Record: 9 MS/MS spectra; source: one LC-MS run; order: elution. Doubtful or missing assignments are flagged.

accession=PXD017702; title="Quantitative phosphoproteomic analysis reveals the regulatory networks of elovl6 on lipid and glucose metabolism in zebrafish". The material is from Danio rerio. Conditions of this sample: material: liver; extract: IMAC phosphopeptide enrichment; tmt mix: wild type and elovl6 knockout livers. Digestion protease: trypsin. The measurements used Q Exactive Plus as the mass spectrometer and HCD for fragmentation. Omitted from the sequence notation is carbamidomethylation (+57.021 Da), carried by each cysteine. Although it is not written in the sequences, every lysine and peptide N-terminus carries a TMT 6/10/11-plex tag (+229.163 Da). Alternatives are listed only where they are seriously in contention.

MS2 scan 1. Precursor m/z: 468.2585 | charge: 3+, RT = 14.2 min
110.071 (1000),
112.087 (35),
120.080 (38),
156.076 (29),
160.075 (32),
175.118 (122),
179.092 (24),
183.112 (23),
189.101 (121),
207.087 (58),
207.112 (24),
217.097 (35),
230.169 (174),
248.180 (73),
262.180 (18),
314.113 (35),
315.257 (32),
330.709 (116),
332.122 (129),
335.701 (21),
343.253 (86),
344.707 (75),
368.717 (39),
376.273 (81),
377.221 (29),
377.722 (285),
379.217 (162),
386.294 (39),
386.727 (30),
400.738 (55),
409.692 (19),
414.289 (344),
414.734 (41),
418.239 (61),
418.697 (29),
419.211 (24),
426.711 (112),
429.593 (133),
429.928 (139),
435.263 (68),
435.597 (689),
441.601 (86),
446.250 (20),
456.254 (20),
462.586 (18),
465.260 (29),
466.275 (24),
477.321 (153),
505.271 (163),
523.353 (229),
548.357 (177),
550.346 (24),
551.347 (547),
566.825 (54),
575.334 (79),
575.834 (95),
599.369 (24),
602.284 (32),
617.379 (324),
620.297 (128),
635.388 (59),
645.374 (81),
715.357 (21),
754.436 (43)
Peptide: LAHHS[Phospho]ATK
Posterior probability: 99%
Mass error: +0.1 ppm; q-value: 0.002
Explained peaks:
- y1 +K, 376.273
- y2 +T, 477.321
- y3 +A, 548.357
- y4 +S[Phospho], 715.357
- y5²⁺ +H, 426.711
- b1 +L, 343.253
- b2 +A, 414.289
- b3 +H, 551.347
- b4²⁺ +H, 344.707
- y4-H3PO4, 617.379
- y5-H3PO4, 754.436
- y5-H3PO4²⁺, 377.722
- y6-H3PO4²⁺, 446.250
- b4-H2O²⁺, 335.701
- b5-H3PO4²⁺, 379.217
- b6-H3PO4²⁺, 414.734
- b7-H3PO4²⁺, 465.260
- a1, 315.257
- a2, 386.294
- a3, 523.353
- p-H3PO4³⁺, 435.597
- imm. H, 110.071
- intact tag, 230.169

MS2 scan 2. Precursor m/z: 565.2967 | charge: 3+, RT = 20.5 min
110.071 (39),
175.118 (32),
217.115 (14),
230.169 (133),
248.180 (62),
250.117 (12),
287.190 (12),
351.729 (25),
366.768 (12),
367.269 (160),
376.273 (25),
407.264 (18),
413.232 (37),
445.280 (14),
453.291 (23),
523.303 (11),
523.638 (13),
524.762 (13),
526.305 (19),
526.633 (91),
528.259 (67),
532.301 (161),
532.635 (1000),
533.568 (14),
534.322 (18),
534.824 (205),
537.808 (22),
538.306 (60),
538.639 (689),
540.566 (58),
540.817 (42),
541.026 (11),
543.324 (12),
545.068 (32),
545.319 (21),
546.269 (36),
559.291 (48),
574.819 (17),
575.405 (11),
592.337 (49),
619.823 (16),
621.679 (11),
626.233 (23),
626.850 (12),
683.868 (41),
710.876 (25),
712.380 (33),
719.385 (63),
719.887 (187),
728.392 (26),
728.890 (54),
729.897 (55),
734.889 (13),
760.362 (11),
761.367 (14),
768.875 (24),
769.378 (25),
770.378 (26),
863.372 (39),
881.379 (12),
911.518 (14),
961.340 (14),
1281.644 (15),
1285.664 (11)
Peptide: GGS[Phospho]DYGDKK
Posterior probability: 99%
Mass error: -0.6 ppm; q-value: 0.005
Explained peaks:
- y1 +K, 376.273
- y2²⁺ +K, 367.269
- y4²⁺ +GD, 453.291
- y5²⁺ +Y, 534.824
- y6²⁺ +D, 592.337
- b1 +G, 287.190
- b4 +GS[Phospho]D, 626.233
- b7 +YGD, 961.340
- y5-NH3²⁺, 526.305
- y7-H3PO4²⁺, 626.850
- b3-H3PO4, 413.232
- b4-H3PO4, 528.259
- b7-H3PO4, 863.372
- p-H3PO4³⁺, 532.635
- p-H2O³⁺, 559.291
- intact tag, 230.169

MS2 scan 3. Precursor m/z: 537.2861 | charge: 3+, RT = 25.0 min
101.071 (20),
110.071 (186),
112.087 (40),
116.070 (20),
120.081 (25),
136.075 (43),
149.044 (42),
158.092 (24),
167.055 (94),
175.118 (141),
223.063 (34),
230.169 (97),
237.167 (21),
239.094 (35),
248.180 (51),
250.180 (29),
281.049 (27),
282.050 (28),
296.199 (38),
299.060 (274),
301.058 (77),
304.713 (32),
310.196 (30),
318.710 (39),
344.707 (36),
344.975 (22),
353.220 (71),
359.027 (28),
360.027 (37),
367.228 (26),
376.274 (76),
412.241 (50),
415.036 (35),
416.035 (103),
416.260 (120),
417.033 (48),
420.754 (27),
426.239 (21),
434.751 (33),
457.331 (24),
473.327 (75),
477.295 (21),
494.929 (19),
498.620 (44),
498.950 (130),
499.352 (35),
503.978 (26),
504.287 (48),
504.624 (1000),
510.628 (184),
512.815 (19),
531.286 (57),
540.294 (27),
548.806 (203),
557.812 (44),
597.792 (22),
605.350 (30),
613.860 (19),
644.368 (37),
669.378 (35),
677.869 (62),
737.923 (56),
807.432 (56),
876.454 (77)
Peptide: IRHS[Phospho]YIDLQR
Posterior probability: 99%
Mass error: +1.5 ppm; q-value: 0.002
Explained peaks:
- y1 +R, 175.118
- y3 +LQ, 416.260
- y4 +D, 531.286
- y5 +I, 644.368
- y6 +Y, 807.432
- b2 +IR, 499.352
- b2²⁺, 250.180
- b3²⁺ +H, 318.710
- b7²⁺, 597.792
- y1-NH3, 158.092
- y7-H3PO4, 876.454
- b3-NH3²⁺, 310.196
- b4-H3PO4²⁺, 353.220
- b5-H3PO4²⁺, 434.751
- b7-H3PO4²⁺, 548.806
- b8-H3PO4²⁺, 605.350
- b9-H3PO4²⁺, 669.378
- p-H3PO4³⁺, 504.624
- imm. Q, 101.071
- imm. H, 110.071
- imm. R-NH3, 112.087
- imm. Y, 136.075
- intact tag, 230.169

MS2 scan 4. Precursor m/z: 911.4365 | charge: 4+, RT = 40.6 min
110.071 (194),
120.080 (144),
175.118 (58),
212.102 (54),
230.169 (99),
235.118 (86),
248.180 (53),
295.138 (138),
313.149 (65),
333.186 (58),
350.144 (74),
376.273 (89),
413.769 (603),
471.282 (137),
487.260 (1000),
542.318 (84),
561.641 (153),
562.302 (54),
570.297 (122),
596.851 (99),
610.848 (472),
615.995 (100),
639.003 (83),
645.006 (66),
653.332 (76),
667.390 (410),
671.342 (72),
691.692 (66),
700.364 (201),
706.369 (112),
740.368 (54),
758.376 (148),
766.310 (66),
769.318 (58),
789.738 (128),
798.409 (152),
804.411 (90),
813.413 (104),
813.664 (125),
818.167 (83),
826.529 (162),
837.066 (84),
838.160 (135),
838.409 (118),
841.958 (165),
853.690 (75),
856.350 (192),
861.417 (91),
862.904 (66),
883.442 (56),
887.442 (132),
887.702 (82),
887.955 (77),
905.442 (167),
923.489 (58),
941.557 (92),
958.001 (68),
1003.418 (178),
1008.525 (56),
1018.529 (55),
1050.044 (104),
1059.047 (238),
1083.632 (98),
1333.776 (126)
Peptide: RVILN[Deamidated]DAAHLPHDY[Phospho]STTPGGTLFST[Phospho]TPGGTR
Posterior probability: 90%
Mass error: +1.4 ppm
Explained peaks:
- y1 +R, 175.118
- y3 +GT, 333.186
- y5 +PG, 487.260
- y7 +T[Phospho]T, 769.318
- y8 +S, 856.350
- y9 +F, 1003.418
- b5, 826.529
- b5²⁺, 413.769
- b6 +D, 941.557
- b6²⁺, 471.282
- b8 +AA, 1083.632
- b8²⁺, 542.318
- b9²⁺ +H, 610.848
- b10 +L, 1333.776
- b10²⁺, 667.390
- b13²⁺ +PHD, 841.958
- b13³⁺, 561.641
- y6-H2O, 570.297
- y7-H3PO4, 671.342
- y8-H3PO4, 758.376
- y9-H3PO4, 905.442
- y10-H3PO4, 1018.529
- internal PGG, 212.102
- internal PH, 235.118
- internal TPGG, 313.149
- internal PHD, 350.144
- imm. H, 110.071
- imm. F, 120.080
- intact tag, 230.169

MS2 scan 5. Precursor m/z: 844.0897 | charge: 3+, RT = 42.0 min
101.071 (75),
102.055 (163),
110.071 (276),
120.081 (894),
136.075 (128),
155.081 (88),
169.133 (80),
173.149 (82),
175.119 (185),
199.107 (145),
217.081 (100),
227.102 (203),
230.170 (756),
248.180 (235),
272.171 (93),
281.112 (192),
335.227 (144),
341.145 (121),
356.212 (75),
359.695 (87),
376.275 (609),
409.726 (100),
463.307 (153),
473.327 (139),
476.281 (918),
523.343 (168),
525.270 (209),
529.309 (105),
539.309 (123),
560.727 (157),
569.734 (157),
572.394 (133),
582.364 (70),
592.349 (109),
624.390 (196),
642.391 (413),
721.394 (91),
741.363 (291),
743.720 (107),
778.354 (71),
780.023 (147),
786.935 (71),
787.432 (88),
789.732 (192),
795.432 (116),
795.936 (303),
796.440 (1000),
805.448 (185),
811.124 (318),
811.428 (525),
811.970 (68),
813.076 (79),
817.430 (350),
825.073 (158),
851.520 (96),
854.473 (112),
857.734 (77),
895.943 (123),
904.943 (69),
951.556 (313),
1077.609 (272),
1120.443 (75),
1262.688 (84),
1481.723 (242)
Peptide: NS[Phospho]PIARTPPCCLPDIPGVTR
Posterior probability: 60%
Other candidates: NSPIART[Phospho]PPCCLPDIPGVTR, 15%
These differ only in where the modification sits.
Explained peaks for the first candidate:
- y1 +R, 175.119
- y5, 529.309
- y6 +I, 642.391
- y8 +PD, 854.473
- y13, 1481.723
- y13²⁺, 741.363
- b7²⁺, 525.270
- b7-H3PO4, 951.556
- b7-H3PO4²⁺, 476.281
- b14-H3PO4²⁺, 895.943
- p-H3PO4³⁺, 811.428
- intact tag, 230.170

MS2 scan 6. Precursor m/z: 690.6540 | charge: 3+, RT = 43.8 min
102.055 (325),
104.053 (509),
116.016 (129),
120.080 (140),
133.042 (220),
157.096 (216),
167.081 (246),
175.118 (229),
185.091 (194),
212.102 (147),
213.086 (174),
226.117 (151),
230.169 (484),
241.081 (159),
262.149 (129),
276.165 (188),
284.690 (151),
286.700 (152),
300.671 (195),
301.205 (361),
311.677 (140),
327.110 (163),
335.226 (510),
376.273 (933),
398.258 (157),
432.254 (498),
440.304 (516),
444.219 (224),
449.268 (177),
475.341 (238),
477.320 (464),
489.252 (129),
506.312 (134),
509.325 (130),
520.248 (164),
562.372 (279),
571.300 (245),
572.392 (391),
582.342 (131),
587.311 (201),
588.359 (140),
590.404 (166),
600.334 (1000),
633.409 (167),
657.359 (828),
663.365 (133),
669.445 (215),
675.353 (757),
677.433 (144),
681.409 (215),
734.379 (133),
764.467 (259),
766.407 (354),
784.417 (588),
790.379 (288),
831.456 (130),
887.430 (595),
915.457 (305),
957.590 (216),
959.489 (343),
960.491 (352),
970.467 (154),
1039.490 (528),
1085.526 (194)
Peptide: PLCPSMST[Phospho]PDGWGVTR
Posterior probability: 60%
Other candidates: PLCPSMS[Phospho]TPDGWGVTR, 35%
These differ only in where the modification sits.
Explained peaks for the first candidate:
- y1 +R, 175.118
- y2 +T, 276.165
- y4 +GV, 432.254
- y6 +GW, 675.353
- y7 +D, 790.379
- y8 +P, 887.430
- y8²⁺, 444.219
- b2 +PL, 440.304
- b3 +C, 600.334
- b5 +PS, 784.417
- b6 +M, 915.457
- y9-H3PO4, 970.467
- b5-H2O, 766.407
- b8-H3PO4, 1085.526
- internal GV, 157.096
- internal PS-H2O, 167.081
- internal PS, 185.091
- internal PD, 213.086
- imm. M, 104.053
- imm. C(cam), 133.042
- intact tag, 230.169

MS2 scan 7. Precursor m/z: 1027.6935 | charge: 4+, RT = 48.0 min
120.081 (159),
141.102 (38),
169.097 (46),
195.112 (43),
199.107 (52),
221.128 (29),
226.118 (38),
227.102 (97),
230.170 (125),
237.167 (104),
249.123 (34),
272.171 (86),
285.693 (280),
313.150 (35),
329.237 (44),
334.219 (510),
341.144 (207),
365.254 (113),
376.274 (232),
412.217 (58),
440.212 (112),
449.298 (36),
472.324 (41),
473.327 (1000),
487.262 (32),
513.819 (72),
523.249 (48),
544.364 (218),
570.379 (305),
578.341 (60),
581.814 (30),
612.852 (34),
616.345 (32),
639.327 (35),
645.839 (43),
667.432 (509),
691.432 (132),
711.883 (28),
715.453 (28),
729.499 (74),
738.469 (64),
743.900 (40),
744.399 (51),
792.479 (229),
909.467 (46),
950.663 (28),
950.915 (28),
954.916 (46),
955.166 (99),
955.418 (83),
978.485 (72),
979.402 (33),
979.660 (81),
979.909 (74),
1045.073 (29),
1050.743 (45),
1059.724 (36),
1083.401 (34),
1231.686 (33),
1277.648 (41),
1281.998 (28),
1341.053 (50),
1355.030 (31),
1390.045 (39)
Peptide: VYGCSLPRN[Deamidated]GS[Phospho]EES[Phospho]EEDDDEFAPENVTFAPK
Posterior probability: 90%
Mass error: +0.6 ppm
Explained peaks:
- y1 +K, 376.274
- y2 +P, 473.327
- y2²⁺, 237.167
- y3 +A, 544.364
- y4 +F, 691.432
- y5 +T, 792.479
- y9, 1231.686
- y9²⁺, 616.345
- b1 +V, 329.237
- b6, 909.467
- b8²⁺ +PR, 581.814
- b9 +N[Deamidated], 1277.648
- b9²⁺, 639.327
- b15-H3PO4²⁺, 979.402
- b22-H3PO4²⁺, 1390.045
- internal PEN, 341.144
- internal PENV, 440.212
- imm. F, 120.081
- intact tag, 230.170
- b15-H3PO4²⁺ 13C, 979.909

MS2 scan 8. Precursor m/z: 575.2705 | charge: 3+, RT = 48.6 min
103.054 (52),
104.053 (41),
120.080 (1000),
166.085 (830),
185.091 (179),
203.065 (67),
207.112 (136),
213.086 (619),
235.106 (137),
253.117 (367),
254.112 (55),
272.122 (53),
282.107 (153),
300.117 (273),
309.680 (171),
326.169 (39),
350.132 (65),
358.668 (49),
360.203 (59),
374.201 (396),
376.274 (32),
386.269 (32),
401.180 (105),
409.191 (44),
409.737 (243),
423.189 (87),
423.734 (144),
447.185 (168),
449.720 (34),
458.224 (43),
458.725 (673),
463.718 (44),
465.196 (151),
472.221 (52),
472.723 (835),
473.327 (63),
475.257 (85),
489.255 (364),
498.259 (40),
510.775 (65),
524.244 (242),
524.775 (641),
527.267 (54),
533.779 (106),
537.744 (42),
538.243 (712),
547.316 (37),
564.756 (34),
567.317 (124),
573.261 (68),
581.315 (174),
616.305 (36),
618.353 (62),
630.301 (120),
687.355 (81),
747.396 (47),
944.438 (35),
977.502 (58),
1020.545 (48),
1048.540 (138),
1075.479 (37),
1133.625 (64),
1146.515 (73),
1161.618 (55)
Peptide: RYS[Phospho]EVMALPDSF
Posterior probability: 99%
Mass error: +0.3 ppm; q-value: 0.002
Explained peaks:
- y1 +F, 166.085
- y2 +S, 253.117
- y4 +PD, 465.196
- b1 +R, 386.269
- b3²⁺ +YS[Phospho], 358.668
- b4²⁺ +E, 423.189
- b5 +V, 944.438
- b5²⁺, 472.723
- b6 +M, 1075.479
- b6²⁺, 538.243
- b7 +A, 1146.515
- b8²⁺ +L, 630.301
- y2-H2O, 235.106
- y3-H2O, 350.132
- y4-H2O, 447.185
- b3-H3PO4, 618.353
- b3-H3PO4²⁺, 309.680
- b4-H3PO4, 747.396
- b4-H3PO4²⁺, 374.201
- b5-H3PO4²⁺, 423.734
- b5-H2O²⁺, 463.718
- b6-H3PO4, 977.502
- b6-H3PO4²⁺, 489.255
- b7-H3PO4, 1048.540
- b7-H3PO4²⁺, 524.775
- b7-H2O²⁺, 564.756
- b8-H3PO4, 1161.618
- b8-H3PO4²⁺, 581.315
- b10-H3PO4²⁺, 687.355
- internal PD-CO, 185.091
- internal DS, 203.065
- internal PD, 213.086
- internal PDS-H2O, 282.107
- internal PDS, 300.117
- internal LPD, 326.169
- imm. M, 104.053
- imm. F, 120.080

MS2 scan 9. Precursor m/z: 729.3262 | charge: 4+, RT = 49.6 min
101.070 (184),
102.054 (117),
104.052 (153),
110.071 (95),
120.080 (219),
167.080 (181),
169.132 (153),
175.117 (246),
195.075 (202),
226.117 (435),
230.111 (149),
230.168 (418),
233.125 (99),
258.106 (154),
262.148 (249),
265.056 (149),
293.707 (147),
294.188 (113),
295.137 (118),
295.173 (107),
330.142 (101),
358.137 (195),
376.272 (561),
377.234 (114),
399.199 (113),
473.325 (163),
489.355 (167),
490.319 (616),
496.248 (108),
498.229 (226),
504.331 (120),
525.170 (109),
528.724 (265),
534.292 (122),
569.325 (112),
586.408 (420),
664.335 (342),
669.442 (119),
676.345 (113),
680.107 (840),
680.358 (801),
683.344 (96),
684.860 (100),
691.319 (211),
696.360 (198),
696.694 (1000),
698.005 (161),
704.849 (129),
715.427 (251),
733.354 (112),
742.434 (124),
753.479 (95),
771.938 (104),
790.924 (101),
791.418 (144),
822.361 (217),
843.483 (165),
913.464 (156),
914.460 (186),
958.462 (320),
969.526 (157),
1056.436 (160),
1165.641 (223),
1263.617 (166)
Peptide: FLPQQGS[Phospho]PVPS[Phospho]PYAPQS[Phospho]PATGYR
Posterior probability: 85%
Other candidates: FLPQQGS[Phospho]PVPSPY[Phospho]APQS[Phospho]PATGYR, 5%
These differ only in where the modification sits.
Mass error: +0.4 ppm; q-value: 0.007
Explained peaks for the first candidate:
- y1 +R, 175.117
- y4 +TGY, 496.248
- y6 +PA, 664.335
- y9 +PQS[Phospho], 1056.436
- y9²⁺, 528.724
- b1 +F, 377.234
- b2 +L, 490.319
- b4 +PQ, 715.427
- b5 +Q, 843.483
- b9, 1263.617
- y7-H3PO4, 733.354
- y9-H3PO4, 958.462
- b7-H3PO4, 969.526
- b9-H3PO4, 1165.641
- internal ATG, 230.111
- internal PS[Phospho]PY, 525.170
- imm. Q, 101.070
- imm. F, 120.080
- intact tag, 230.168